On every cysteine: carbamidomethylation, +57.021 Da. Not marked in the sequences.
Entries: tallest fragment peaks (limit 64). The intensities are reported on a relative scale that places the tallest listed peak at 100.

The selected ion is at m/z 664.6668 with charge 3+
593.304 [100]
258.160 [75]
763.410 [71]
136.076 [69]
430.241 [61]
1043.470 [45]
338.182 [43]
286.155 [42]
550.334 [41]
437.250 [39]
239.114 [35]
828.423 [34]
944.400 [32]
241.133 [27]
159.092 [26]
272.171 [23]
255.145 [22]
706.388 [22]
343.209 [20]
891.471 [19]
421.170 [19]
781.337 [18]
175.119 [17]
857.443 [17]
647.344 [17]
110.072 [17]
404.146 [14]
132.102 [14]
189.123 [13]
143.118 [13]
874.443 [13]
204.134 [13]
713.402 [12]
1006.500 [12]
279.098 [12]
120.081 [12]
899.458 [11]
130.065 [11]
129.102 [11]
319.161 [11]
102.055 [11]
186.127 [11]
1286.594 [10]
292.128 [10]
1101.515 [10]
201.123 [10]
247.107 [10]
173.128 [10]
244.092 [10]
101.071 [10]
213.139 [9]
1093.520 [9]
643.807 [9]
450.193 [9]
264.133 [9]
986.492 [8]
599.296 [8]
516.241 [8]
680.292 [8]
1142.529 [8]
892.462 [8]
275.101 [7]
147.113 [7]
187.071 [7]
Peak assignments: y1 = 175.119; y2 = 272.171; y3 = 343.209; y4 = 430.241; y5 = 593.304; y6 = 706.388; y7 = 763.410; y8 = 891.471; y9 = 1006.500; y10 = 1093.520; b2 = 239.114; b3 = 338.182; b4 = 437.250; b5 = 550.334; b6 = 713.402; b7 = 828.423; b8 = 899.458; b9 = 986.492; b10 = 1101.515; b12 = 1286.594; b12²⁺ = 643.807; y2-NH3 = 255.145; y8-NH3 = 874.443; int DA = 187.071; int DQ = 244.092; int YD = 279.098; Imm-Q = 101.071; Imm-H = 110.072; Imm-Y = 136.076
Leading candidate: THVVIYDASDQGLYSAPR
How sure: 0.99
Alternatives: n/a
Modified residues: none | Precursor error: +1.9 ppm | Bonds covered: 16 of 17 | Species: Homo sapiens | Measured neutral mass: 1990.979 Da

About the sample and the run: Sample source (organism): Homo sapiens. Experimental condition: method: Q Exactive, LC-MS/MS. MS2 fragmentation method: HCD.